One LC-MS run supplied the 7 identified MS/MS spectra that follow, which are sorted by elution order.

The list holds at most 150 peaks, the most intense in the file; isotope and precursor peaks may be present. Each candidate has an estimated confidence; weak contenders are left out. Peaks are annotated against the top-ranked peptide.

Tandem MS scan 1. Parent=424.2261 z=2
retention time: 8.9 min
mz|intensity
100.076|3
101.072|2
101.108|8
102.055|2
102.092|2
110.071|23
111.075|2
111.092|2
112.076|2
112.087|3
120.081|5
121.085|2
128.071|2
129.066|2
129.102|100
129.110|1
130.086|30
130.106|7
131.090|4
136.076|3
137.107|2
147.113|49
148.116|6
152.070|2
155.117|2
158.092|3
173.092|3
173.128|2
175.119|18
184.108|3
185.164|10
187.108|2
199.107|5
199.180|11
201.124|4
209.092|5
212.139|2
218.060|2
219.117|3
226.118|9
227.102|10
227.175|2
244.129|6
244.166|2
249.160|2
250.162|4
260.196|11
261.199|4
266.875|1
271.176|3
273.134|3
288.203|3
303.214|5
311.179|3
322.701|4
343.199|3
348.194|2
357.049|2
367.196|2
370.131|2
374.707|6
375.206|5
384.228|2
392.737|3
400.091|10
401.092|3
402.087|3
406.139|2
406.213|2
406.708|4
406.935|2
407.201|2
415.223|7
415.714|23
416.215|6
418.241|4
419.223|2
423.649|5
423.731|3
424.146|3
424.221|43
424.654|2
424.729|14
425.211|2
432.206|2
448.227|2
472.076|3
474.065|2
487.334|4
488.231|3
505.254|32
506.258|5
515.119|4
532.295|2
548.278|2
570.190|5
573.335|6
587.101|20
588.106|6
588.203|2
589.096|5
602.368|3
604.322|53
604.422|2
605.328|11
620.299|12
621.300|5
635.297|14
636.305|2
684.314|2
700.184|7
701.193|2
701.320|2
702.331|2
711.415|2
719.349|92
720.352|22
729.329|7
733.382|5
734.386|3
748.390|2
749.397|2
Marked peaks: {"101.108": "a1", "112.087": "imm(R-NH3)", "158.092": "y1-NH3", "175.119": "y1", "226.118": "b2-H2O", "227.102": "b2-NH3", "244.129": "b2", "271.176": "y2-NH3", "288.203": "y2", "343.199": "b3", "415.223": "prec-H2O^2", "415.714": "prec-NH3^2", "416.215": "prec-NH3^2 13C", "488.231": "y4-NH3", "505.254": "y4", "506.258": "y4 13C", "604.322": "y5", "605.328": "y5 13C", "719.349": "y6", "720.352": "y6 13C"}
Candidates:
* KDVGC(+57.02)IR, probability 99%

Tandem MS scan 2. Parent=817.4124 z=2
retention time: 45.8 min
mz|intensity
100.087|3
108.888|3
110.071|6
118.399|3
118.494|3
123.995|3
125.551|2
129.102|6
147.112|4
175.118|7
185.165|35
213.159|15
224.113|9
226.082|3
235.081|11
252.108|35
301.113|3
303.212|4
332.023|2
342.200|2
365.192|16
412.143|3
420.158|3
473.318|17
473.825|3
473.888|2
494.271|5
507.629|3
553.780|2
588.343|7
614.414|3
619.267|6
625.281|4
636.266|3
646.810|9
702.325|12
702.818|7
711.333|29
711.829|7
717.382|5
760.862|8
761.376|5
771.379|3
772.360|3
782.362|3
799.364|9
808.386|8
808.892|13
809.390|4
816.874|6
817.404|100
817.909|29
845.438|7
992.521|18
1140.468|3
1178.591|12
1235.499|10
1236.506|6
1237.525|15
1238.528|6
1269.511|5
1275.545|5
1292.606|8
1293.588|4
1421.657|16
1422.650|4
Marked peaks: {"129.102": "y1-H2O", "147.112": "y1", "185.165": "a2", "213.159": "b2", "301.113": "internal ENG", "303.212": "y2", "342.200": "b3", "473.318": "y4", "588.343": "y5", "625.281": "b6-NH3", "646.810": "y11^2", "702.325": "y12-H2O^2", "711.333": "y12^2", "711.829": "y12^2 13C", "717.382": "y6", "760.862": "y13^2", "808.892": "prec-NH3^2", "809.390": "prec-NH3^2 13C", "817.404": "prec^2", "817.909": "prec^2 13C", "845.438": "y7", "992.521": "y8", "1292.606": "y11", "1421.657": "y12", "1422.650": "y12 13C"}
Candidates:
* LVENGEFQEDGIRK, probability 99%

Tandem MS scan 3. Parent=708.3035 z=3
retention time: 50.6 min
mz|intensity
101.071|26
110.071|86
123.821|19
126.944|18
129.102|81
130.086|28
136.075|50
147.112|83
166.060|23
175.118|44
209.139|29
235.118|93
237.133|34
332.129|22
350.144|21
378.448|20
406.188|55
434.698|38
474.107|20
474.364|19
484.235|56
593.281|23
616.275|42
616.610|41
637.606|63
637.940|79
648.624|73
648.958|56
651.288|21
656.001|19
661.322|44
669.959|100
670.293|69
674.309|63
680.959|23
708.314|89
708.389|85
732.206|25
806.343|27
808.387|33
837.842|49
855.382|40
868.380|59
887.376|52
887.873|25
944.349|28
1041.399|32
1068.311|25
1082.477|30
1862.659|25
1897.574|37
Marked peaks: {"110.071": "imm(H)", "129.102": "y1-H2O", "130.086": "y1-NH3", "136.075": "imm(Y)", "147.112": "y1", "209.139": "internal HV-CO", "235.118": "internal PH", "237.133": "internal HV", "332.129": "b3-H2O", "350.144": "b3", "406.188": "y7^2", "434.698": "y8^2", "484.235": "y9^2", "593.281": "internal PHVC(+57.02)V", "637.606": "y17^3", "637.940": "y17^3 13C", "669.959": "y18^3", "670.293": "y18^3 13C", "674.309": "y6", "837.842": "y15^2", "855.382": "y16-CH4SO^2", "887.376": "y16^2", "887.873": "y16^2 13C", "1041.399": "b9", "1082.477": "y10"}
Candidates:
* DPHVC(+57.02)VM(+15.99)GEDVGHYGGSYK, probability 90%

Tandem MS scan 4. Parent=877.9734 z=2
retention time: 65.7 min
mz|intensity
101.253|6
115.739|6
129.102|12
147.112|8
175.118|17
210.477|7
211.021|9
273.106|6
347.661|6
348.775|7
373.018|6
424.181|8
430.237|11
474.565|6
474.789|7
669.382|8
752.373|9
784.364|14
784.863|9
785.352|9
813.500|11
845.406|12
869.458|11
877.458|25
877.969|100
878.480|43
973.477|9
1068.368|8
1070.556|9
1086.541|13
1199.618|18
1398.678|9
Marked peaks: {"175.118": "y1", "430.237": "y4", "669.382": "b6", "845.406": "y8", "869.458": "prec-NH3^2", "877.969": "prec^2", "973.477": "y9", "1086.541": "y10", "1199.618": "y11"}
Candidates:
* KDIAQLLQTGQEPSAR, probability 90%

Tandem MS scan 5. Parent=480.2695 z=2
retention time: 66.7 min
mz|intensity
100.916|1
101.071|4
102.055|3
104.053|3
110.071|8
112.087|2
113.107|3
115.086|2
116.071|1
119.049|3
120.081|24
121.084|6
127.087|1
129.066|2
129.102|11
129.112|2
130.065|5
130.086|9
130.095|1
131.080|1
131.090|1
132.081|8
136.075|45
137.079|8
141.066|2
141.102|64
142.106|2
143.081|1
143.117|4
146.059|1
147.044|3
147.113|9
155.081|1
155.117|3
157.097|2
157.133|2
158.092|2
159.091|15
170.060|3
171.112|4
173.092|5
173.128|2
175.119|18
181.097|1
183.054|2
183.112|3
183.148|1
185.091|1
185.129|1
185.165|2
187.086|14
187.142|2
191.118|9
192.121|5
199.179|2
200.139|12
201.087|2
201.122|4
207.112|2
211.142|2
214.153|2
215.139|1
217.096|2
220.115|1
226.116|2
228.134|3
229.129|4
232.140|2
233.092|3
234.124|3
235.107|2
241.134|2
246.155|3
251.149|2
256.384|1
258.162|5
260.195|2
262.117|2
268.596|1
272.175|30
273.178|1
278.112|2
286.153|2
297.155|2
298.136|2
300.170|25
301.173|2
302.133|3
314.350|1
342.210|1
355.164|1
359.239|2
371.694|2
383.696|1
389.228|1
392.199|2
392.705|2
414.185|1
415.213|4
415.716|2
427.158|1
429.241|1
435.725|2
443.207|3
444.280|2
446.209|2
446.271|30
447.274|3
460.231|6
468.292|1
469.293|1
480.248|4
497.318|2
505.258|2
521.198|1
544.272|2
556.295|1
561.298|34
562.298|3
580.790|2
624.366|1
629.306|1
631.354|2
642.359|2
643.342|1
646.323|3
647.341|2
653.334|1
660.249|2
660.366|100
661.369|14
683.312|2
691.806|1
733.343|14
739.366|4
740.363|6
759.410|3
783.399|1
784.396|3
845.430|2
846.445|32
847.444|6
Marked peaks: {"112.087": "imm(R-NH3)", "129.112": "imm(R)", "157.133": "internal IA-CO", "158.092": "y1-NH3", "159.091": "imm(W)", "173.128": "internal SI-CO", "175.119": "y1", "183.112": "internal SI-H2O", "185.129": "internal IA", "201.122": "internal SI", "229.129": "y2-NH3", "246.155": "y2", "272.175": "a2", "273.178": "a2 13C", "286.153": "internal WV", "300.170": "b2", "301.173": "b2 13C", "302.133": "internal VDS", "342.210": "y3-NH3", "359.239": "y3", "415.213": "y7-NH3^2", "415.716": "y7-NH3^2 13C", "429.241": "y4-NH3", "446.271": "y4", "447.274": "y4 13C", "544.272": "y5-NH3", "561.298": "y5", "562.298": "y5 13C", "642.359": "y6-H2O", "643.342": "y6-NH3", "660.366": "y6", "661.369": "y6 13C", "846.445": "y7", "847.444": "y7 13C"}
Candidates:
* IWVDSIAR, probability 99%

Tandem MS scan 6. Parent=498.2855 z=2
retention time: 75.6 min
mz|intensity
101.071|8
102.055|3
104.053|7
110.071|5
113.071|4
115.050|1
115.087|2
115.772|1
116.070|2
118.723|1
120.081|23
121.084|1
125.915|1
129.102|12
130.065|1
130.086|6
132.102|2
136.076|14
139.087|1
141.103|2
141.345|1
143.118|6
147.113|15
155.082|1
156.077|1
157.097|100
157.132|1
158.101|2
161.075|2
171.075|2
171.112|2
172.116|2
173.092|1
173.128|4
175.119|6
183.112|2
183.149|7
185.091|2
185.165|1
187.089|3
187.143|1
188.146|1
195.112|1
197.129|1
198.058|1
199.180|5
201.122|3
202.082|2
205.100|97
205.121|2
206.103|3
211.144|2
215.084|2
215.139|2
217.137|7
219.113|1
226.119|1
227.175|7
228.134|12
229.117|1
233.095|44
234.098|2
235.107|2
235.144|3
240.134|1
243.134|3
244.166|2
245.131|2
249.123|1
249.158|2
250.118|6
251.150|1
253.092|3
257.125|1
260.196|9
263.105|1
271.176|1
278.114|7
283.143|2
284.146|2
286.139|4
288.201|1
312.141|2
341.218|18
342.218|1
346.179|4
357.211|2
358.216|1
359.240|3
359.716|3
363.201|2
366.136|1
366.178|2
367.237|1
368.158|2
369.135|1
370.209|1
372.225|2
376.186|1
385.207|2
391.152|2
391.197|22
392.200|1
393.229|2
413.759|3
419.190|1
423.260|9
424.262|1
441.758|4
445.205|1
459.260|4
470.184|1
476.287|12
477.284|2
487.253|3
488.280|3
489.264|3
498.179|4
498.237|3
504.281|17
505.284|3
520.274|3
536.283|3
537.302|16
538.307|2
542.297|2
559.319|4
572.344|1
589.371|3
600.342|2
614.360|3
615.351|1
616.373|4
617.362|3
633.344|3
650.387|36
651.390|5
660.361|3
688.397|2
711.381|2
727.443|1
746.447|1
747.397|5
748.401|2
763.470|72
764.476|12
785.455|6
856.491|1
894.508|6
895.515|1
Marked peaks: {"104.053": "imm(M)", "129.102": "y1-H2O", "130.086": "y1-NH3", "136.076": "imm(Y)", "147.113": "y1", "199.180": "internal IL-CO", "205.100": "a2", "206.103": "a2 13C", "215.084": "b2-H2O", "217.137": "internal MI-CO", "227.175": "internal IL", "228.134": "internal LN", "233.095": "b2", "234.098": "b2 13C", "245.131": "internal MI", "250.118": "internal NY-CO", "260.196": "y2", "278.114": "internal NY", "341.218": "internal ILN", "342.218": "internal ILN 13C", "346.179": "b3", "358.216": "internal MIL", "391.197": "internal LNY", "392.200": "internal LNY 13C", "423.260": "y3", "424.262": "y3 13C", "459.260": "b4", "504.281": "internal ILNY", "505.284": "internal ILNY 13C", "520.274": "y4-NH3", "537.302": "y4", "538.307": "y4 13C", "650.387": "y5", "651.390": "y5 13C", "746.447": "y6-NH3", "763.470": "y6", "764.476": "y6 13C", "894.508": "y7", "895.515": "y7 13C"}
Candidates:
* TMILNYIK, probability 99%
Probable second peptide in the scan: GILHDPISTAEALR/3 at m/z 498.27, with b2 171.112, y1 175.119, y2 288.201, y3 359.240, y4 488.280, b5 536.283, y5 559.319, y6 660.361, y7 747.397

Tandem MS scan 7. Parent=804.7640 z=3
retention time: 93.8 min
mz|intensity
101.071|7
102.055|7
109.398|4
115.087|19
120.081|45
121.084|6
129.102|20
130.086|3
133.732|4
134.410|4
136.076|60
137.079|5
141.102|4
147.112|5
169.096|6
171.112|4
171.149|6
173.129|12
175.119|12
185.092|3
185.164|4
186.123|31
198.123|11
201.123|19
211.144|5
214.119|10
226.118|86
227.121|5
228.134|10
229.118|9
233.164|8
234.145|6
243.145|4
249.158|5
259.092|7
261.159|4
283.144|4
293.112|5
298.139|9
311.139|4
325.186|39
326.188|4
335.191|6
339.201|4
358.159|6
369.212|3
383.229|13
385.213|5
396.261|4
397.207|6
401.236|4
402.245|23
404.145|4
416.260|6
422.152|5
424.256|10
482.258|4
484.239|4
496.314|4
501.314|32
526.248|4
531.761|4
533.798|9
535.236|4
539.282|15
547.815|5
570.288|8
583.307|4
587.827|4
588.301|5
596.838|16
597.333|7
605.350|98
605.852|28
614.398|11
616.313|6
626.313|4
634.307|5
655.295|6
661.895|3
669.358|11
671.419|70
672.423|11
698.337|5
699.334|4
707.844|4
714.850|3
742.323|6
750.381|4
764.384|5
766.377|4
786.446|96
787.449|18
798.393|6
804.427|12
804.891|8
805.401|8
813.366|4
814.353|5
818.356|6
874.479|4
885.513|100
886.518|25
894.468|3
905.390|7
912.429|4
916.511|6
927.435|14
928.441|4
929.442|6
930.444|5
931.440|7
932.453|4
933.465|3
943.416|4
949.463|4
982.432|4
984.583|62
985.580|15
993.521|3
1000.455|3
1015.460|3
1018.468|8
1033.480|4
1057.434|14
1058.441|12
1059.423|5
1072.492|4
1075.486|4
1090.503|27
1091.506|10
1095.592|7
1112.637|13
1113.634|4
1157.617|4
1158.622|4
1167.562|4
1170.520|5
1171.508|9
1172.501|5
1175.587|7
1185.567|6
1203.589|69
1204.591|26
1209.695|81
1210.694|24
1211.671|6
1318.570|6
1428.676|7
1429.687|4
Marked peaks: {"101.071": "imm(Q)", "102.055": "imm(E)", "136.076": "imm(Y)", "137.079": "imm(Y) 13C", "169.096": "b2-NH3", "171.112": "internal GI", "175.119": "y1", "185.092": "internal SP", "186.123": "b2", "198.123": "internal PQ-CO", "201.123": "internal EV-CO", "211.144": "internal LP", "214.119": "internal VGG", "226.118": "internal PQ", "227.121": "internal PQ 13C", "228.134": "internal QV", "229.118": "internal EV", "259.092": "internal EE", "293.112": "internal EY", "298.139": "internal PAE", "325.186": "internal PQV", "326.188": "internal PQV 13C", "339.201": "internal LPQ", "358.159": "internal EVE", "397.207": "internal PAEV", "402.245": "y4", "404.145": "internal EEY-H2O", "422.152": "internal EEY", "424.256": "internal PQVV", "501.314": "y5", "526.248": "internal PAEVE", "535.236": "internal EEYL", "539.282": "internal PQVVD", "547.815": "y11-H2O^2", "570.288": "b6", "596.838": "y12-NH3^2", "605.350": "y12^2", "605.852": "y12^2 13C", "614.398": "y6", "655.295": "internal PAEVEE", "661.895": "y13^2", "669.358": "b7", "671.419": "y7", "672.423": "y7 13C", "714.850": "b13^2", "764.384": "b14^2", "786.446": "y8", "787.449": "y8 13C", "798.393": "b8", "885.513": "y9", "886.518": "y9 13C", "927.435": "b9", "928.441": "b9 13C", "984.583": "y10", "985.580": "y10 13C", "1072.492": "b10-H2O", "1090.503": "b10", "1091.506": "b10 13C", "1112.637": "y11", "1113.634": "y11 13C", "1175.587": "a11", "1185.567": "b11-H2O", "1203.589": "b11", "1204.591": "b11 13C", "1209.695": "y12", "1210.694": "y12 13C"}
Candidates:
* GKSPAEVEEYLPQVVDGIVGGIR, probability 99%

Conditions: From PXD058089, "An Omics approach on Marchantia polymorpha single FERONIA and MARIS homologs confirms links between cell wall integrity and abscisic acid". The sample analysed here came from Marchantia polymorpha. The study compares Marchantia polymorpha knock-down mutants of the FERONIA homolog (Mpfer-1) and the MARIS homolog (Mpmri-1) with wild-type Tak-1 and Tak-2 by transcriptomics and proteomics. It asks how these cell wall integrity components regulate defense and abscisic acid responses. Recorded for this sample: run type: fraction series; material: thallus with rhizoids; pooled conditions: Tak-1, Tak-2, Mpfer-1, Mpmri-1; extract: strong cation exchange fractionation; fraction: SCX fraction 8. The digest was prepared with trypsin. MS/MS on Q Exactive Plus, fragmentation by HCD.